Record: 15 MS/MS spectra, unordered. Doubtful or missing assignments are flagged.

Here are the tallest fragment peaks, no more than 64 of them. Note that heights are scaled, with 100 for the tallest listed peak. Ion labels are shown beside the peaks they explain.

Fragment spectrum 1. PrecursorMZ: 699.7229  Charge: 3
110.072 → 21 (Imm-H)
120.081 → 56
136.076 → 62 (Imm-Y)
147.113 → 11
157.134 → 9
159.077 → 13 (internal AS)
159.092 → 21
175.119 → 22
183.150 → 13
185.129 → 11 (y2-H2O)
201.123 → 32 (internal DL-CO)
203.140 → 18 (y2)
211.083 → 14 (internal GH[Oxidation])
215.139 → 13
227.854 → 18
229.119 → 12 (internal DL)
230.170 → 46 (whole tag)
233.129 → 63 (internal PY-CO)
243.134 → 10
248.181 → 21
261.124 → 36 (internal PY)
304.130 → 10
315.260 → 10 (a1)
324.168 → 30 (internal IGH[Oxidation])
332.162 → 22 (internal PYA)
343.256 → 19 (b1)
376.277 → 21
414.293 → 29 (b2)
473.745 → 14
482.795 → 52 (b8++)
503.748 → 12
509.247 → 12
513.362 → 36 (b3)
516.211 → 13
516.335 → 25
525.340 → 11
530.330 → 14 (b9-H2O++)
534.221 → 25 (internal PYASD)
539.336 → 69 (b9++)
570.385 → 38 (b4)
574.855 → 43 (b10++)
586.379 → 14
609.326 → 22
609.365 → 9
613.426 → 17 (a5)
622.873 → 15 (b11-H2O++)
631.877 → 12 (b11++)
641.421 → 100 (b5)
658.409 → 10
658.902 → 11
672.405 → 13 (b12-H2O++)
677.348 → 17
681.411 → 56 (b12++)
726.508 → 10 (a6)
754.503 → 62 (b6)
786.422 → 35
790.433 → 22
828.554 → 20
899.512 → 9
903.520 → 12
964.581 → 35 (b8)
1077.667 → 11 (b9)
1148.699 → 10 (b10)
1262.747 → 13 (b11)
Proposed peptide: [TMT6plex]-LAVGAIGH[Oxidation]LANVPYASDLA
P(correct): 75%
Other candidates: nothing close

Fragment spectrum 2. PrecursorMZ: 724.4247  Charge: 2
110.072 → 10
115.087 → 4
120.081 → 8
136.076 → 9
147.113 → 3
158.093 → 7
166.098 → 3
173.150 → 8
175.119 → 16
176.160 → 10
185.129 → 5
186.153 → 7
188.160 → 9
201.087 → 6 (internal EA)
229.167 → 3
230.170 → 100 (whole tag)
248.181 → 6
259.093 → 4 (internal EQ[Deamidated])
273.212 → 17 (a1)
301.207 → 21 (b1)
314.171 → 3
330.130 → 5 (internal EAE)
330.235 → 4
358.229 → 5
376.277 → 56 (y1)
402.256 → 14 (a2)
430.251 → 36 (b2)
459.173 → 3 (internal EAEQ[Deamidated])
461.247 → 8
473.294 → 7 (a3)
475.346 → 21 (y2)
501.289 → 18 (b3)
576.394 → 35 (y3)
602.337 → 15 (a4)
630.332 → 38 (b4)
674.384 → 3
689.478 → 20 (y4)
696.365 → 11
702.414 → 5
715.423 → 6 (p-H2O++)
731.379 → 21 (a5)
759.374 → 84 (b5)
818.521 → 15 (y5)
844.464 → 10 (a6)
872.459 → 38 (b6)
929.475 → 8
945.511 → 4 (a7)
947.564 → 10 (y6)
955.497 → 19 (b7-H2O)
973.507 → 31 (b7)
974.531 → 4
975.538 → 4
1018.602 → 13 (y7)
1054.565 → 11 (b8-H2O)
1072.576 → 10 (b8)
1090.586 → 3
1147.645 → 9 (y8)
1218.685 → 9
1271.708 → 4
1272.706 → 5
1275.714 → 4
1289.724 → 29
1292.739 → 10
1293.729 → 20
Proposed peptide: [TMT6plex]-AEAEQ[Deamidated]ITVK[TMT6plex]
P(correct): 99%
Other candidates: nothing close
Formula: C58[13C]8H112N12[15N]2O21
Precursor error: +0.9 ppm
Protein match: Cytochrome c1, heme protein, mitochondrial (Cyt-c1, Q9VRL0)

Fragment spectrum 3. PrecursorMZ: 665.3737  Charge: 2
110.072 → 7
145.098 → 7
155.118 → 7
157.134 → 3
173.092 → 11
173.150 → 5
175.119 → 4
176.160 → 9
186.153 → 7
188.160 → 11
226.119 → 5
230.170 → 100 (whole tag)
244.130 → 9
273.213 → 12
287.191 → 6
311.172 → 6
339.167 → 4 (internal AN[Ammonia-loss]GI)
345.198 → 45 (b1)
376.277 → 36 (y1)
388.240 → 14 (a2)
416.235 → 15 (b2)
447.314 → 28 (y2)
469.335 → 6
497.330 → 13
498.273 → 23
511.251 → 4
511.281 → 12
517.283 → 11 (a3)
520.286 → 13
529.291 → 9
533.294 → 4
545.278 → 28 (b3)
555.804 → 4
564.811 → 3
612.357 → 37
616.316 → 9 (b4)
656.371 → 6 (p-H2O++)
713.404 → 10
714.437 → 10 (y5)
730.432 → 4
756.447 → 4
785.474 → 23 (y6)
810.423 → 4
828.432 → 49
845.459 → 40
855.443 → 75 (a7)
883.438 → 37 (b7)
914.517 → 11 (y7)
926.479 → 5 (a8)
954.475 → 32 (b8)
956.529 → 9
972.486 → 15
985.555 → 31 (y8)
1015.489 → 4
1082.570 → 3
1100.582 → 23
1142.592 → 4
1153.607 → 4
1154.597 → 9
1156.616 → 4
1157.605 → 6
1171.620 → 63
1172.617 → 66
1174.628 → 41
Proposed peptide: [TMT6plex]-DAEAN[Ammonia-loss]GIAK[TMT6plex]
P(correct): 70%
Other candidates: nothing close

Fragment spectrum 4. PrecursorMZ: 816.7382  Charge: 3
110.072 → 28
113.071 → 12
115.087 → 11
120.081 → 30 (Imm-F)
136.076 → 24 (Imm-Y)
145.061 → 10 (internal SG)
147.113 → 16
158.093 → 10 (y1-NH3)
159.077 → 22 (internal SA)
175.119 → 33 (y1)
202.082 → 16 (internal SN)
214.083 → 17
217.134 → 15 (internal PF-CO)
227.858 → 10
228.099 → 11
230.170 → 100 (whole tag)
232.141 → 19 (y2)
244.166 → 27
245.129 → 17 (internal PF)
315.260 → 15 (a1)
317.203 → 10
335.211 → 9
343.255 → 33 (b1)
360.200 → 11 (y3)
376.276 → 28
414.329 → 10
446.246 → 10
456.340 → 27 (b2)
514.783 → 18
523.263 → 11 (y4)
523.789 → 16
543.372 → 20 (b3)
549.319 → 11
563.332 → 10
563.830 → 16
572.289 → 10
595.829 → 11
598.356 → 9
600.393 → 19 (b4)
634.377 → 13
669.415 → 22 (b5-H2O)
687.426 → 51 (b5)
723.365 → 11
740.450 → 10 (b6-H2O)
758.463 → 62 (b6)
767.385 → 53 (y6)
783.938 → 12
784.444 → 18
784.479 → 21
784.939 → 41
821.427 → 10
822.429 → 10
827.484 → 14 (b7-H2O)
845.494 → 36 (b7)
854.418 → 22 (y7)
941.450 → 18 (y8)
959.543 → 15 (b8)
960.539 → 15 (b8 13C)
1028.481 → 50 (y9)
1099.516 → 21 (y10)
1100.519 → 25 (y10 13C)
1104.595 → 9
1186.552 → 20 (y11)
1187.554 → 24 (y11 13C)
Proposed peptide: [TMT6plex]-LLSGSASNSGSASASSSPFYQGR via the M+1 peak
P(correct): 99%
Other candidates: nothing close
Formula: C100[13C]4H164N29[15N]O38
Protein match: Nuclear pore complex protein Nup153 (Nup153, Q9VXE6)

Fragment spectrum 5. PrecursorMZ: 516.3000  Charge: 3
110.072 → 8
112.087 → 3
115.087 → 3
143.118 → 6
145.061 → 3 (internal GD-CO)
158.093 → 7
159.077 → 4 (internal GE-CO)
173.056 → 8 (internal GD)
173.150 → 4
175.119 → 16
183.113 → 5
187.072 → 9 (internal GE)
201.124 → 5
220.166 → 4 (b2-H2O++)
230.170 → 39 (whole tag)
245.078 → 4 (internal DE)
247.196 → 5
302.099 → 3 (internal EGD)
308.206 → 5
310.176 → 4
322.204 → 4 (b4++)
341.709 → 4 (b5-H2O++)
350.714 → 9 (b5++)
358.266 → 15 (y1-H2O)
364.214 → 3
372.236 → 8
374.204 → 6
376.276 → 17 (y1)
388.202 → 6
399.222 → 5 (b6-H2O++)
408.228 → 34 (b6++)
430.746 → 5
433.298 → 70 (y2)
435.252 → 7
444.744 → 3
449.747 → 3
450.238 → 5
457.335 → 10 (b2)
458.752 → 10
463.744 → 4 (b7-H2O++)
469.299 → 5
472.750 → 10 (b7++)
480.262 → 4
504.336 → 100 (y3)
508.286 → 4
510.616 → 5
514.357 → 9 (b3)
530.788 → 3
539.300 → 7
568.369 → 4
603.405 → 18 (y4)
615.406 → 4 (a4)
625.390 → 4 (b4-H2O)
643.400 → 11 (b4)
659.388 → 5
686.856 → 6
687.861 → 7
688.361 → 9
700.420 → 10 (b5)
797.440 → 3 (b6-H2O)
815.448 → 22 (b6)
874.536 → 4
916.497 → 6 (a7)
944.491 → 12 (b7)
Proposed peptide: K[TMT6plex]VGEGDEVAGK[TMT6plex]
P(correct): 60%
Other candidates: [TMT6plex]-KVGEGDEVAGK[TMT6plex] 40%
The fragments leave the site open.
Protein match: A-kinase anchor protein 200 (Akap200, Q9VLL3)

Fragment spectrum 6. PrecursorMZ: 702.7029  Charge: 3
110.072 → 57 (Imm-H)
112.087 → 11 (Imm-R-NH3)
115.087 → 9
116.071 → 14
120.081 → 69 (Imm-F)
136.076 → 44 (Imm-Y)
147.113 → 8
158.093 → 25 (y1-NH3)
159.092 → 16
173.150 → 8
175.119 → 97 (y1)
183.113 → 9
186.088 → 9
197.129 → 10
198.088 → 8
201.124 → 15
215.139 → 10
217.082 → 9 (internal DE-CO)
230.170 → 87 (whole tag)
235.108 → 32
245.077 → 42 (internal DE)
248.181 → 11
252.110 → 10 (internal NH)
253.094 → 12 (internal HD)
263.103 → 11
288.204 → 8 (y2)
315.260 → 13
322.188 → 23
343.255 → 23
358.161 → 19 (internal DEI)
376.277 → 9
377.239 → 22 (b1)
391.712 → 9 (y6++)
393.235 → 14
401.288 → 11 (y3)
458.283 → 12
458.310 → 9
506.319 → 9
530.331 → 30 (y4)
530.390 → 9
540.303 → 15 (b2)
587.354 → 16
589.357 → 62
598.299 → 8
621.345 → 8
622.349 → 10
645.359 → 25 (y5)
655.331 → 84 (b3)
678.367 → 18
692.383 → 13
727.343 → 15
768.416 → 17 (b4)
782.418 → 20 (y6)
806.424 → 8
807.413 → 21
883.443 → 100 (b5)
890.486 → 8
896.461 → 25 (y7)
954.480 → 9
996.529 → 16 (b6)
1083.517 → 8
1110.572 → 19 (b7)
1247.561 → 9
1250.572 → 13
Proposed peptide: [TMT6plex]-FYDLDLNVNHDEIIR via the M+1 peak
P(correct): 99%
Other candidates: nothing close
Formula: C92[13C]4H146N23[15N]O29
Protein match: RE50040p (Dmel\CG5510, Q9VCC2)

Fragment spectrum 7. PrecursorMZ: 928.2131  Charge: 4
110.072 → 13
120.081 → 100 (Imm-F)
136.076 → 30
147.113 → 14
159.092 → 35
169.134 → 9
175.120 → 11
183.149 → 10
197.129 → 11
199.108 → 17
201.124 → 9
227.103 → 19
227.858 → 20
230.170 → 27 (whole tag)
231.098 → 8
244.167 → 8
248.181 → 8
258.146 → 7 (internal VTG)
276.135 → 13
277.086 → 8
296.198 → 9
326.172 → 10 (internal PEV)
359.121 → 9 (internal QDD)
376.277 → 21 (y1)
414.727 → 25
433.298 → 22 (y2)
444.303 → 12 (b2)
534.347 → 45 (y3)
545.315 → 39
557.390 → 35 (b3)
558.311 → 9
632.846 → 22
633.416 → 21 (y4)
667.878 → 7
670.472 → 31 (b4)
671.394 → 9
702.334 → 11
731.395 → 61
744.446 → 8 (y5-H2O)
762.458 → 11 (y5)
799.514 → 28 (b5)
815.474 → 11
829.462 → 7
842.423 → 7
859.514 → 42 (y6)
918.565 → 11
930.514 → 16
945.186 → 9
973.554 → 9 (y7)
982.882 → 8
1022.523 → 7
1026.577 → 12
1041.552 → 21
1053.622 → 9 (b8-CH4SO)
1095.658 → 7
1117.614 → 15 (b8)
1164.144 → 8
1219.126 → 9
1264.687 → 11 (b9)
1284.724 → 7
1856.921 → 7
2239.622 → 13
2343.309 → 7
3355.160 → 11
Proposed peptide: [TMT6plex]-TILLEM[Oxidation]GNFFQVQDDFLDC[Carbamidomethyl]FGNPEVTGK[TMT6plex] via the M+1 peak
P(correct): 85%
Other candidates: nothing close
Formula: C161[13C]8H256N36[15N]2O51S2
Protein match: Farnesyl pyrophosphate synthase (Fpps, Q7KN61)

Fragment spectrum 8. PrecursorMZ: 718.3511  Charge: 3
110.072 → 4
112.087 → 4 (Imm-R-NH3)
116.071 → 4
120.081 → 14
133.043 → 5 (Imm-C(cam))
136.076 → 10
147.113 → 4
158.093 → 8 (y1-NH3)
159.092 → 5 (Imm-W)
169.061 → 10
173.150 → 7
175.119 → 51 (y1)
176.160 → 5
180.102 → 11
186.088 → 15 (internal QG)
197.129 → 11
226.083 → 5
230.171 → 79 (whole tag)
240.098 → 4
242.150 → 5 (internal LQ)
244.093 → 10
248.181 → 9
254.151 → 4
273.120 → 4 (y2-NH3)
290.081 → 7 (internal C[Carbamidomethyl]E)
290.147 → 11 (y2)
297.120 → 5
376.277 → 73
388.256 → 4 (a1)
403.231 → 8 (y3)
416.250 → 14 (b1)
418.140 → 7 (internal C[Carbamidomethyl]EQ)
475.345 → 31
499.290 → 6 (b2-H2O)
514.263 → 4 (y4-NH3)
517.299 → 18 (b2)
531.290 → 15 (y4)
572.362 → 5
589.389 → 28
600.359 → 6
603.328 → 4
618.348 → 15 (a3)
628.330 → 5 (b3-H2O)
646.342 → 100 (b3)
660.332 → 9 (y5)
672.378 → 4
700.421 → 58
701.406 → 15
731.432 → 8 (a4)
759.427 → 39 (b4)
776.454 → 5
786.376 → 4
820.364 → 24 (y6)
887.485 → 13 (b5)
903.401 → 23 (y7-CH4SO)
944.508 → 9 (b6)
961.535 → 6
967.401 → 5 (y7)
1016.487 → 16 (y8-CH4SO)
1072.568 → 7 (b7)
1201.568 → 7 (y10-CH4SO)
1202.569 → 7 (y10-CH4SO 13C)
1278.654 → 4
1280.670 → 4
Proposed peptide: [TMT6plex]-WTELQGQLM[Oxidation]C[Carbamidomethyl]EQLDR via the M+1 peak
P(correct): 99%
Other candidates: nothing close
Formula: C88[13C]4H147N24[15N]O30S2
Protein match: Ferrochelatase, mitochondrial (FeCh, Q9V9S8)

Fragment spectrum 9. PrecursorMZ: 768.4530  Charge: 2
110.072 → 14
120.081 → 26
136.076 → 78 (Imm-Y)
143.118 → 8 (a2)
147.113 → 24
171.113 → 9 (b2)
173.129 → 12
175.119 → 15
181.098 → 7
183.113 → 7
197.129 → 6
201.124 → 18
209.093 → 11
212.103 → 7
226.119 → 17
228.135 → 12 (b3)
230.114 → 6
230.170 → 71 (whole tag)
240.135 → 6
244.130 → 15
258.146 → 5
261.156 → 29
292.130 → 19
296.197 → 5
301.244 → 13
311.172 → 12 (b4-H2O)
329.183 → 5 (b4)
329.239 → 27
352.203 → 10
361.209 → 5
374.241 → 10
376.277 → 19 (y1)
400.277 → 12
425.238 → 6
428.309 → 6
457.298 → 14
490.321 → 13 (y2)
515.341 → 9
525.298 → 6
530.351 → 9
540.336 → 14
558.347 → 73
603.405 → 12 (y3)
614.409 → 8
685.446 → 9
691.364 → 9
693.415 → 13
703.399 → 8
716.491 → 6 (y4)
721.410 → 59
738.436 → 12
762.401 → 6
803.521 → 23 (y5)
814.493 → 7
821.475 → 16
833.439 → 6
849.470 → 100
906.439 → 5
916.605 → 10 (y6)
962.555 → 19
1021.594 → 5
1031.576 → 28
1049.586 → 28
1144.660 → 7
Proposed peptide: VAGTYQISLLNK[TMT6plex]
P(correct): 99%
Other candidates: nothing close
Formula: C67[13C]4H119N16[15N]O20
Precursor error: -0.5 ppm
Protein match: Protein jagunal (jagn, Q7K1V5)

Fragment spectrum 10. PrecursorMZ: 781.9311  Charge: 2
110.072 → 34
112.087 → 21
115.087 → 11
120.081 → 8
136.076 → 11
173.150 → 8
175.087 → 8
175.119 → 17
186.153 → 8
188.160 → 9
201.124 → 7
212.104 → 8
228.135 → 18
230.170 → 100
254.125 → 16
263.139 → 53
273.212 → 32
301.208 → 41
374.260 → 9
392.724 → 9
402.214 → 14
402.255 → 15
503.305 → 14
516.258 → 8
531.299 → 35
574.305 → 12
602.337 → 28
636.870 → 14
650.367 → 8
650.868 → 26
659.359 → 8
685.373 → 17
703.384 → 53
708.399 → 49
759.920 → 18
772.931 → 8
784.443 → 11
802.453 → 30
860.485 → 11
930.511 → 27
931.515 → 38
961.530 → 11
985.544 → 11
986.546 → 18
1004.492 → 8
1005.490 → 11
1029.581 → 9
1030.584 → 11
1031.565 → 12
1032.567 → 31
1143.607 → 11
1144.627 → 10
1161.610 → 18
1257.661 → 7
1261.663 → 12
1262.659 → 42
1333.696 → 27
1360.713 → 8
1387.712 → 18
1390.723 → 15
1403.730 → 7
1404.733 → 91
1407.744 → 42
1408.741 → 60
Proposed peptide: no reliable match

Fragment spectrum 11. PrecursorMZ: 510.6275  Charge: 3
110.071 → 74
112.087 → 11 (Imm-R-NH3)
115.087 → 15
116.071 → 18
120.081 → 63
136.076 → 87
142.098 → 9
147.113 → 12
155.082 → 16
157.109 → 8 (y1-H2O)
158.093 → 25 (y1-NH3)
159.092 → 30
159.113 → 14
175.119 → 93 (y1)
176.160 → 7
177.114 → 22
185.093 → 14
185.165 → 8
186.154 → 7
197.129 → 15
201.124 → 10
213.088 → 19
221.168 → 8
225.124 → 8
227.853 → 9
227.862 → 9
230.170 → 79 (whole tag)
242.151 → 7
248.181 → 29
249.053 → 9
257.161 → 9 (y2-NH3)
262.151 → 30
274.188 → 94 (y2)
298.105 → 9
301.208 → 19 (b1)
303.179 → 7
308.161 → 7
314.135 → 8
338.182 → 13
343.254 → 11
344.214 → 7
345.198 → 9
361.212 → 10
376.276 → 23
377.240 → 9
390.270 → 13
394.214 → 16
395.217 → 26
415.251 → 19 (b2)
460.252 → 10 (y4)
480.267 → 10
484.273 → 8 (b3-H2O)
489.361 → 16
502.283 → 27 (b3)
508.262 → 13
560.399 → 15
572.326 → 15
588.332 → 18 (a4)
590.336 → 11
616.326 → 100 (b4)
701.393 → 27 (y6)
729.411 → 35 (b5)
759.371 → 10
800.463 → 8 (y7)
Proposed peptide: [TMT6plex]-ANSNLVLQADVR via the M+1 peak
P(correct): 99%
Other candidates: nothing close
Formula: C62[13C]4H114N19[15N]O21
Protein match: U5 small nuclear ribonucleoprotein 200 kDa helicase (Brr2, Q9VUV9)

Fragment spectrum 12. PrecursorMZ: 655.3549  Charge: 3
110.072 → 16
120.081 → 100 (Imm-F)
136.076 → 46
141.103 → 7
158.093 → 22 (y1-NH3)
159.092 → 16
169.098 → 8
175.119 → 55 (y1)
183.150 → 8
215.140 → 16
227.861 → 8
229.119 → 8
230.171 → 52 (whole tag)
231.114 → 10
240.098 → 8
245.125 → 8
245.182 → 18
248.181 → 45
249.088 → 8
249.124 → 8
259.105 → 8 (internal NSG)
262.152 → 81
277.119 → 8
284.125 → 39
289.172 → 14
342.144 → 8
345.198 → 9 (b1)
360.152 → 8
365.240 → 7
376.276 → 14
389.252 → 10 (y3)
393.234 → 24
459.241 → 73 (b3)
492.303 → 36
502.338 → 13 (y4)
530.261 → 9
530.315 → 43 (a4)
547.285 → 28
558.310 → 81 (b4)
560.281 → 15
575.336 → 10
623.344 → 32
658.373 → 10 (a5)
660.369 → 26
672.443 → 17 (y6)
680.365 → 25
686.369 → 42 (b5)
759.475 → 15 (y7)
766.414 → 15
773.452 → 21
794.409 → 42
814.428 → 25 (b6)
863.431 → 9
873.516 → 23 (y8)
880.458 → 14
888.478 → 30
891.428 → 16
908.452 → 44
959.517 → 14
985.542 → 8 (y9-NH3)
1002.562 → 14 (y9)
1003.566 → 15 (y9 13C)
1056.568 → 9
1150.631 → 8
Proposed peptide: [TMT6plex]-DGGVQQFENSGLLTLR via the M+1 peak
P(correct): 99%
Other candidates: nothing close
Formula: C82[13C]4H140N23[15N]O28

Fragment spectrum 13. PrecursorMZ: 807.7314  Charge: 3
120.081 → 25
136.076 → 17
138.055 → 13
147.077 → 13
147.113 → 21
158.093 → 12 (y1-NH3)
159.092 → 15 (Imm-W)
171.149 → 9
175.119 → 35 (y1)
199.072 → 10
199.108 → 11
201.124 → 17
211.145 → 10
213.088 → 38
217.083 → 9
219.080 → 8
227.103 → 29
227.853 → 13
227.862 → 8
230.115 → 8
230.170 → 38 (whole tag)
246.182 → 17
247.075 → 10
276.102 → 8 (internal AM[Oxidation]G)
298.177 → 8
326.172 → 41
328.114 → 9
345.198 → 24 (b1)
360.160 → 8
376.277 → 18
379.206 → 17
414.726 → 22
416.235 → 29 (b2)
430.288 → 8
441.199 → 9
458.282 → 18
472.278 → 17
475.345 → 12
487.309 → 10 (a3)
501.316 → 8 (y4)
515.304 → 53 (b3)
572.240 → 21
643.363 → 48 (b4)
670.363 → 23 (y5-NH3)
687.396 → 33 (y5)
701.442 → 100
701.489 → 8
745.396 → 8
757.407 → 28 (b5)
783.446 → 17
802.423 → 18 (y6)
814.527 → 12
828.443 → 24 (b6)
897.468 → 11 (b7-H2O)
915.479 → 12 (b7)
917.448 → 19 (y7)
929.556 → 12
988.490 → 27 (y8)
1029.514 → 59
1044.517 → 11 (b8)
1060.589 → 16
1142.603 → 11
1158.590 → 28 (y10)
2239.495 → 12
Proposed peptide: [TMT6plex]-DAVQNASEAM[Oxidation]GLADDWLNVR via the M+1 peak
P(correct): 99%
Other candidates: nothing close
Formula: C99[13C]4H163N28[15N]O36S
Protein match: Filamin-A (cher, Q9VEN1)

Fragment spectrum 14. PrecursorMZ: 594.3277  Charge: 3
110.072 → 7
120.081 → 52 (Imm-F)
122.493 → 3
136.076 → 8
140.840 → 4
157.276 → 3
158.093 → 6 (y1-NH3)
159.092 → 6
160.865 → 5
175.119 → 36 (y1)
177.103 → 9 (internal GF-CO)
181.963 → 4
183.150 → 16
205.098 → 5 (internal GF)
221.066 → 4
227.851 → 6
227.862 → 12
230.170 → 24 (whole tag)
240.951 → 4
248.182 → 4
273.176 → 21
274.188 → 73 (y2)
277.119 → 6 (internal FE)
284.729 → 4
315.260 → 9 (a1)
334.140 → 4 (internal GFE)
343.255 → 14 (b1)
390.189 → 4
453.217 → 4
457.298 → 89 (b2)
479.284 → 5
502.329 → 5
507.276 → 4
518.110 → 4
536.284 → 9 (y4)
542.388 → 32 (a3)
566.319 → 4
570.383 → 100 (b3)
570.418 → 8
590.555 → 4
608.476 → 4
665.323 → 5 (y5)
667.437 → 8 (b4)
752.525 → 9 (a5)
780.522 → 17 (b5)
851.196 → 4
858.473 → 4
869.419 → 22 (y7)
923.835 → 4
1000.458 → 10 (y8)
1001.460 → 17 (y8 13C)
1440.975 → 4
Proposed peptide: [TMT6plex]-INIPIMGFEFDVR via the M+1 peak
P(correct): 99%
Other candidates: nothing close
Formula: C80[13C]4H131N18[15N]O21S
Protein match: LD41958p (Wdfy2, Q9VKW1)

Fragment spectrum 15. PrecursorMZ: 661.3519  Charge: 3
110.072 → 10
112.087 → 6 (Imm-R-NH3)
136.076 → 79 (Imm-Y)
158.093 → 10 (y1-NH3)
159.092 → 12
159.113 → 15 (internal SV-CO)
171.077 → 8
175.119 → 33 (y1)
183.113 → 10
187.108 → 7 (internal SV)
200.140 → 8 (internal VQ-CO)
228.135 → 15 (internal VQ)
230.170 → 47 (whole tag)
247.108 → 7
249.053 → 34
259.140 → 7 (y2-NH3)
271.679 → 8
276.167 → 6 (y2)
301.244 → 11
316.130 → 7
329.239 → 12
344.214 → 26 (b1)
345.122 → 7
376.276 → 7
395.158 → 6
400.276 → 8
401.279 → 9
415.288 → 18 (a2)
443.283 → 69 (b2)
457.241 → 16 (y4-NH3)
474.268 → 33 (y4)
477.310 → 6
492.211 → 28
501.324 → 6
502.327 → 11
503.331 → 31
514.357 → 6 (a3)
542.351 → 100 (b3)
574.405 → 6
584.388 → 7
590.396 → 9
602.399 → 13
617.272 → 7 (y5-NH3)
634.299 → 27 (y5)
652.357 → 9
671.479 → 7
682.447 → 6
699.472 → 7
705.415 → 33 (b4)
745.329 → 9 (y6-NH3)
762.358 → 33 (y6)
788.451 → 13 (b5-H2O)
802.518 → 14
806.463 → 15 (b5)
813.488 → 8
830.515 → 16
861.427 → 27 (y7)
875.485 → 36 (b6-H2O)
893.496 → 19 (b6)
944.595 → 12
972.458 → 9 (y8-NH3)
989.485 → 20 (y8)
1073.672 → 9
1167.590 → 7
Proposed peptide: [TMT6plex]-NVVYTSVQVQC[Carbamidomethyl]PTTR via the M+1 peak
P(correct): 99%
Other candidates: nothing close
Formula: C82[13C]4H142N23[15N]O27S
Protein match: GTPase Era, mitochondrial (Dmel\CG7488, Q9VG07)

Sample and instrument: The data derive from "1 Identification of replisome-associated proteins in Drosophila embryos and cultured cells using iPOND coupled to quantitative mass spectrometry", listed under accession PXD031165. This sample is of Drosophila melanogaster origin. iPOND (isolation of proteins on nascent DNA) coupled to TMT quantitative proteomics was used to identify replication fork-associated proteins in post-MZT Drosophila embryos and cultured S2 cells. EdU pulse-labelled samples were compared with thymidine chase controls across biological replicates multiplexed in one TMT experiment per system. Sample conditions: extract: iPOND streptavidin pull-down of EdU-labelled nascent chromatin; multiplexed conditions: EdU pulse and thymidine chase replicates. The proteins were cleaved with trypsin. Fragmented using HCD.